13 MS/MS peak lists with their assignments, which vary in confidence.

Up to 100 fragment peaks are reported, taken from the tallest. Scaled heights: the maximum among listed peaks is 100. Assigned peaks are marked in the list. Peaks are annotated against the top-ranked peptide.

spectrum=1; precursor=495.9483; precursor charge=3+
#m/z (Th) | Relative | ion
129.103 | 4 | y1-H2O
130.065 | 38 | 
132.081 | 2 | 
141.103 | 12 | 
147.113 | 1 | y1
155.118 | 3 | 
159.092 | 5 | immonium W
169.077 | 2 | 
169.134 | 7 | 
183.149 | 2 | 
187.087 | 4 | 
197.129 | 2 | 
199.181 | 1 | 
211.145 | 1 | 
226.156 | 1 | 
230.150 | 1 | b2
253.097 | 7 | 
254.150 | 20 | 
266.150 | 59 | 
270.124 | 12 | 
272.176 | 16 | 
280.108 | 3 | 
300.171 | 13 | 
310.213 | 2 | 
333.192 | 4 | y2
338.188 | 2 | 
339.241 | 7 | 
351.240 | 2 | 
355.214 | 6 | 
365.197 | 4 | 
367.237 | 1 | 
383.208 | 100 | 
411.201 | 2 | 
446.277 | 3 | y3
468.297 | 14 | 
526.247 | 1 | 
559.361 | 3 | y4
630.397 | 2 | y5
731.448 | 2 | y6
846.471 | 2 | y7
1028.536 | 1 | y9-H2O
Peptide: TKPIAEDTAILWK
Estimated confidence: fairly confident
Chemical formula: C69H112N16O20
Intensity explained: 8%
Neutral mass: 1484.823 Da

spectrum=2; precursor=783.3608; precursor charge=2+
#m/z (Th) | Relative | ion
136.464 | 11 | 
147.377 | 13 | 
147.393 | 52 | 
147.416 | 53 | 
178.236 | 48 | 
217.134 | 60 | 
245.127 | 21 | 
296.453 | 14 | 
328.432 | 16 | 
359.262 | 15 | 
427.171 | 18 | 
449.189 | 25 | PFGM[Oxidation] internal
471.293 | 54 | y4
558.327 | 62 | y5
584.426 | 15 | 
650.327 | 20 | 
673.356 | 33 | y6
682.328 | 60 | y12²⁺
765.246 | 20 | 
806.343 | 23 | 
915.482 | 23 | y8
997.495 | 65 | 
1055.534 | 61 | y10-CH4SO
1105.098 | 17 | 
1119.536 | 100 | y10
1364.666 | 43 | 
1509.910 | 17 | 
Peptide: DSPFGM[Oxidation]EIDSPQVK
Estimated confidence: fairly confident
Chemical formula: C67H104N16O25S
Intensity explained: 44%
Neutral mass: 1564.707 Da

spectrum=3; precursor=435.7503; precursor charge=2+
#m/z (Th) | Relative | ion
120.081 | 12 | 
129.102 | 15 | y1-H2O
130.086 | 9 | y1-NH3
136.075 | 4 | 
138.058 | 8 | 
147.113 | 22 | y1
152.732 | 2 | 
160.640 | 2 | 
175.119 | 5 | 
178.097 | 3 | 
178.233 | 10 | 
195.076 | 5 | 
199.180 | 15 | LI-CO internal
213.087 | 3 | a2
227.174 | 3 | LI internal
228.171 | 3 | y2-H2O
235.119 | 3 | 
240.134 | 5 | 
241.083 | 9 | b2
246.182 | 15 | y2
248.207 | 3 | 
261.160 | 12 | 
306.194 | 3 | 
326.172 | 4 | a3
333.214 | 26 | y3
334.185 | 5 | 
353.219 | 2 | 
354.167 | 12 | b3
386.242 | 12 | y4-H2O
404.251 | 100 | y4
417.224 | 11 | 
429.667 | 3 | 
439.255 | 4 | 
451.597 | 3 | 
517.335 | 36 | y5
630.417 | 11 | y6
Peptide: [Gln->pyro-Glu]-QELIASVK
Estimated confidence: confident
Chemical formula: C39H67N9O13
Intensity explained: 74%
Neutral mass: 869.486 Da

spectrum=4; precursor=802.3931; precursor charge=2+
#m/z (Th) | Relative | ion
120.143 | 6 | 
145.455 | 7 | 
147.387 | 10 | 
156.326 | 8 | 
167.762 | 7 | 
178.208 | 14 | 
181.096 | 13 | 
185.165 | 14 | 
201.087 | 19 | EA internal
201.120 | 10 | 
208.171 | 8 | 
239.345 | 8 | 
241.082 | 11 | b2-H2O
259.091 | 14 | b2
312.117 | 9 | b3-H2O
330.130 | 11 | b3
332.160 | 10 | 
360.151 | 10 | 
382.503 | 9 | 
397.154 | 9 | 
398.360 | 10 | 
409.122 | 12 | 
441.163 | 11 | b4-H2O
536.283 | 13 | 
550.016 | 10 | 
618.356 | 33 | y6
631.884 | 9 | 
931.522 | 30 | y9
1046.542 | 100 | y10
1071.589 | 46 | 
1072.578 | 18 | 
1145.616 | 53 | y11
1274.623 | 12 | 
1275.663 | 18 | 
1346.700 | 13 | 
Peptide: EEAEVDEALSGVLSR
Estimated confidence: fairly confident
Chemical formula: C66H110N18O28
Intensity explained: 49%
Neutral mass: 1602.772 Da

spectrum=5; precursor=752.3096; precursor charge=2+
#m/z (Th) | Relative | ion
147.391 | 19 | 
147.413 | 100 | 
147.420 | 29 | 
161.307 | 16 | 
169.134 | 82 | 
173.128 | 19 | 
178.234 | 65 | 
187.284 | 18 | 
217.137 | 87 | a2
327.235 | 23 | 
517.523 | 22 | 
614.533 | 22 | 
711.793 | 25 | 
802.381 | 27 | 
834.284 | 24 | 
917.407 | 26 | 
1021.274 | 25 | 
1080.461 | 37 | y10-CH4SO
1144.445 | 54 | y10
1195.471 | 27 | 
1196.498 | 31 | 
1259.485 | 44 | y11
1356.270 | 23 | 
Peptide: LMDYDDDGM[Oxidation]VSAR
Estimated confidence: tentative
Neutral mass: 1502.605 Da

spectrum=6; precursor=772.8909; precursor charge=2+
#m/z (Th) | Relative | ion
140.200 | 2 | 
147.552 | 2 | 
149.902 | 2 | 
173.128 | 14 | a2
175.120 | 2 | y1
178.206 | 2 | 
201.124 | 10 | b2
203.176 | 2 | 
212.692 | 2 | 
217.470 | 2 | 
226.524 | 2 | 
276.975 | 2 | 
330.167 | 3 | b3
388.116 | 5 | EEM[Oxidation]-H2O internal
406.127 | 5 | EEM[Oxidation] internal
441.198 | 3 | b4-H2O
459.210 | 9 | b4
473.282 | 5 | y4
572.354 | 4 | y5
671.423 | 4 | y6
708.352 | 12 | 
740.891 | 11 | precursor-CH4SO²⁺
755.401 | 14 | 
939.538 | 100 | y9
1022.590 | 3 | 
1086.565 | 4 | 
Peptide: TVEEM[Oxidation]PGNVVANIR
Estimated confidence: confident
Chemical formula: C64H109N19O23S
Intensity explained: 77%
Neutral mass: 1543.767 Da

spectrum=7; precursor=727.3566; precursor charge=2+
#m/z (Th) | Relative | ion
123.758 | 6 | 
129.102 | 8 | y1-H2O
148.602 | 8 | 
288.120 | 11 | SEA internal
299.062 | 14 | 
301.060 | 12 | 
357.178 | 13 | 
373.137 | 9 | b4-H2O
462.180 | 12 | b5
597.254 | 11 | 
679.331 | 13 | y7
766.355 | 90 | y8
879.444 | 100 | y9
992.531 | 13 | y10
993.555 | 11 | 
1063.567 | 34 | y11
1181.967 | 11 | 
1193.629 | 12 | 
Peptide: SSSEALISSTSAADK
Estimated confidence: fairly confident
Chemical formula: C58H100N16O27
Intensity explained: 75%
Neutral mass: 1452.699 Da

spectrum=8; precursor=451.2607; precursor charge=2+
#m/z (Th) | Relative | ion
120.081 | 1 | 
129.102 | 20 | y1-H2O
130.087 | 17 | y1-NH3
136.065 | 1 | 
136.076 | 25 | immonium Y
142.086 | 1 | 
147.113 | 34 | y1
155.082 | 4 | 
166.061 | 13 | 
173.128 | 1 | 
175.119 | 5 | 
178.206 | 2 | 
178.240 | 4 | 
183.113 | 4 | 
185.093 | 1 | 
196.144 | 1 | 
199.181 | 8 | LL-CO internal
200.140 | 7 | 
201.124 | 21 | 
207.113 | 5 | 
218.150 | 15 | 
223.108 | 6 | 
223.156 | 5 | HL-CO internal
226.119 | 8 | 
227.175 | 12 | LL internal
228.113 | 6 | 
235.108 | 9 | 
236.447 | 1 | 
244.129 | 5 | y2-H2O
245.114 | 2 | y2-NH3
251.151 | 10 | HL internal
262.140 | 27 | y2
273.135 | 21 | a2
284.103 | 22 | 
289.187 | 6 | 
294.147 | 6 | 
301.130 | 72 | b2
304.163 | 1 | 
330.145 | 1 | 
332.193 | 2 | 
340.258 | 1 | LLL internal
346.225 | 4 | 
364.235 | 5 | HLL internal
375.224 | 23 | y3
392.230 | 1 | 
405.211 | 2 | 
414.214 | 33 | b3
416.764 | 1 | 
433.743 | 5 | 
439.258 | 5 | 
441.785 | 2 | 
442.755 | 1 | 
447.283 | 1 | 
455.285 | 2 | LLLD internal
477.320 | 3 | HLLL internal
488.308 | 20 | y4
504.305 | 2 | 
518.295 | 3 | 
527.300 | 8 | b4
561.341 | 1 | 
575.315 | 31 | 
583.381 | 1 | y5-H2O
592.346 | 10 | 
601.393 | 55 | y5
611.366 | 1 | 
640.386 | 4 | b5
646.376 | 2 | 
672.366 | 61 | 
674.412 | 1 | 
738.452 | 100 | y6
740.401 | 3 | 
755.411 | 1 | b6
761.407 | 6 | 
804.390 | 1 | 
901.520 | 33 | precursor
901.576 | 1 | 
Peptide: YHLLLDK
Estimated confidence: confident
Chemical formula: C43H68N10O11
Intensity explained: 65%
Neutral mass: 900.507 Da

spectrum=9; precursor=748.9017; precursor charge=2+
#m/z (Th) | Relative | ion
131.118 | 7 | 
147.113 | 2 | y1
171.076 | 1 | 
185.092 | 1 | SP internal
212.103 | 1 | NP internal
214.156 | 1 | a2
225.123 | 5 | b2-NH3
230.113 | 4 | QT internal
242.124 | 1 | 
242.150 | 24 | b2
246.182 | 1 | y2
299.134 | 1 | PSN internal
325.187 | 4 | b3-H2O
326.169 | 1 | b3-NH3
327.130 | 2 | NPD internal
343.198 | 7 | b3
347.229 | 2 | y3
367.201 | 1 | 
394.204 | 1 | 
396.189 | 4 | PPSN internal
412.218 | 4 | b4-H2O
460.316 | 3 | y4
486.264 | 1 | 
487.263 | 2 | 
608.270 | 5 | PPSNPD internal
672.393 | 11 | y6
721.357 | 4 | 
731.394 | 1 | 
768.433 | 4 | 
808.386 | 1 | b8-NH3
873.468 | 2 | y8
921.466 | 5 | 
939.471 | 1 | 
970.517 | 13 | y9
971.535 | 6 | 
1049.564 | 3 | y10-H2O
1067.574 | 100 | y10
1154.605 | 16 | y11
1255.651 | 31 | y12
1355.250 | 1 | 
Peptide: IQTSPPSNPDITVK
Estimated confidence: confident
Chemical formula: C65H109N17O23
Intensity explained: 87%
Neutral mass: 1495.789 Da

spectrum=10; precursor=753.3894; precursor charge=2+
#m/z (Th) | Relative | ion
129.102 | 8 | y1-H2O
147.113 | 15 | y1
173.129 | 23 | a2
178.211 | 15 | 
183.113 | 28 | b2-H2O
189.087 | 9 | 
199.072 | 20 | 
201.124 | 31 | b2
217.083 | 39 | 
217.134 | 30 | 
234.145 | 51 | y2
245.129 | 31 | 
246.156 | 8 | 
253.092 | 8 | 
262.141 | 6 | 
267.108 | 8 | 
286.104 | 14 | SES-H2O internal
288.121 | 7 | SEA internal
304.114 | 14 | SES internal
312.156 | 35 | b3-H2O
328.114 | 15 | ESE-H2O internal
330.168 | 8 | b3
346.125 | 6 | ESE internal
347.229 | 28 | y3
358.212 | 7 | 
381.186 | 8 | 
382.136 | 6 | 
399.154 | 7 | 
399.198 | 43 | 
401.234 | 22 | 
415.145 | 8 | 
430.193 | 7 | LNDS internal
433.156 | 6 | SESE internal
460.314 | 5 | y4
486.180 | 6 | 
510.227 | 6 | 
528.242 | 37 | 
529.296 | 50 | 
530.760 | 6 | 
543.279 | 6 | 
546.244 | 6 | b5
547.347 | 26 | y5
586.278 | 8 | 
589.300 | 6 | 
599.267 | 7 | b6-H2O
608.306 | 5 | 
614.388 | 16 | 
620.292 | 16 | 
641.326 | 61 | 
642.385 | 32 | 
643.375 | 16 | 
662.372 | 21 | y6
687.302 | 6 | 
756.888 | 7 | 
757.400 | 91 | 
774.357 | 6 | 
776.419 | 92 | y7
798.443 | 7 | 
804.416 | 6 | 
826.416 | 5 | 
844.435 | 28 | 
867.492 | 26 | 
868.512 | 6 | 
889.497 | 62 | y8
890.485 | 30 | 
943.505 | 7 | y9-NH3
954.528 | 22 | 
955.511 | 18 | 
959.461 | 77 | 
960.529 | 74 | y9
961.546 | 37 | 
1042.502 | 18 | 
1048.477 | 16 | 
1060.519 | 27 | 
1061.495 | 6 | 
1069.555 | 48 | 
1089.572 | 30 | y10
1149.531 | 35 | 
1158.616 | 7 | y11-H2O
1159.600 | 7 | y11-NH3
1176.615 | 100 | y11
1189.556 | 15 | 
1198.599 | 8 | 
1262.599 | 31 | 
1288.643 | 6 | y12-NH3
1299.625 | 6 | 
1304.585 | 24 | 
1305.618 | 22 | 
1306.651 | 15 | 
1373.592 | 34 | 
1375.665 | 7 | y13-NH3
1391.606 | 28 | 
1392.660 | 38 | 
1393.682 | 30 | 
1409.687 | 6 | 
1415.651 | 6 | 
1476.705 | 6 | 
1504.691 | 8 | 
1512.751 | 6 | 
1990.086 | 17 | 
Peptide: LSESEALNDSLISK
Estimated confidence: confident
Chemical formula: C63H108N16O26
Intensity explained: 36%
Neutral mass: 1504.764 Da

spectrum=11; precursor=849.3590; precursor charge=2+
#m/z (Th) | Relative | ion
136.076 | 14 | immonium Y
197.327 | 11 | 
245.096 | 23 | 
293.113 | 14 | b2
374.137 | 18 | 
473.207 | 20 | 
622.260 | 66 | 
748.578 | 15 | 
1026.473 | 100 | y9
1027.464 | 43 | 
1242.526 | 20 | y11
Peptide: YEYDTPC[Carbamidomethyl]YGSVSTR
Estimated confidence: tentative
Neutral mass: 1696.703 Da

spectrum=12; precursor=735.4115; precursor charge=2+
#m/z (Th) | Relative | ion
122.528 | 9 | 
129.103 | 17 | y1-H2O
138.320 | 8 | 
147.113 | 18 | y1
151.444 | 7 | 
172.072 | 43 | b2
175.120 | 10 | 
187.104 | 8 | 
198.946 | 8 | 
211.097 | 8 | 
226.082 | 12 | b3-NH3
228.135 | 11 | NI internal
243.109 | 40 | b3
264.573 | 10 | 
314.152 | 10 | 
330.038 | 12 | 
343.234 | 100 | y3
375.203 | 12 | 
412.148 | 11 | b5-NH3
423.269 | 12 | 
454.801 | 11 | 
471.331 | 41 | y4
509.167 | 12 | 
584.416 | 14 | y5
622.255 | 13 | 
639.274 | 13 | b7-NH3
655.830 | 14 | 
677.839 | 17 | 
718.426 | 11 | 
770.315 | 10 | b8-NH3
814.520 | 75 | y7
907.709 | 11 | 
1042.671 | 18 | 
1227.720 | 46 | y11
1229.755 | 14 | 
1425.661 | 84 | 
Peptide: NGAGENIMVIKPVK
Estimated confidence: confident
Chemical formula: C64H112N18O19S
Intensity explained: 58%
Neutral mass: 1468.808 Da

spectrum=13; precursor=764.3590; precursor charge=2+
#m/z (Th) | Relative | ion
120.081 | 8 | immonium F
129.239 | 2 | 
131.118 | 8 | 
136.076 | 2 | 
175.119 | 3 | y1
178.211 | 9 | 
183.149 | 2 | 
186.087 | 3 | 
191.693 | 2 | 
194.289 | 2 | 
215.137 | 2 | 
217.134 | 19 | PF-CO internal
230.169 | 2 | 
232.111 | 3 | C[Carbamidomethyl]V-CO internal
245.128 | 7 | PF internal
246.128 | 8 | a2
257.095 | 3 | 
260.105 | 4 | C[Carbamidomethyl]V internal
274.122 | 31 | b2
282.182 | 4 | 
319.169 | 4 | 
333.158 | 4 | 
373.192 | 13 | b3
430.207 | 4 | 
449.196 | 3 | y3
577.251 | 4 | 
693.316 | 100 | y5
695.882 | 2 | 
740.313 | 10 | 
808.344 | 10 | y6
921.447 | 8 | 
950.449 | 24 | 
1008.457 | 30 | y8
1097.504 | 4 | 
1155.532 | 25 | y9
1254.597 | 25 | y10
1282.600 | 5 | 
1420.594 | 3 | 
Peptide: LC[Carbamidomethyl]VFSIDPFNC[Carbamidomethyl]R
Estimated confidence: confident
Chemical formula: C67H102N18O19S2
Intensity explained: 72%
Neutral mass: 1526.703 Da

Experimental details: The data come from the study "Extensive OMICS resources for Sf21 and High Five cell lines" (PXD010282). Species listed for the study: Spodoptera frugiperda and Trichoplusia ni. Enzyme used for proteolysis: trypsin. Processing: isotope clusters collapsed and converted to charge 1; other peaks left as measured.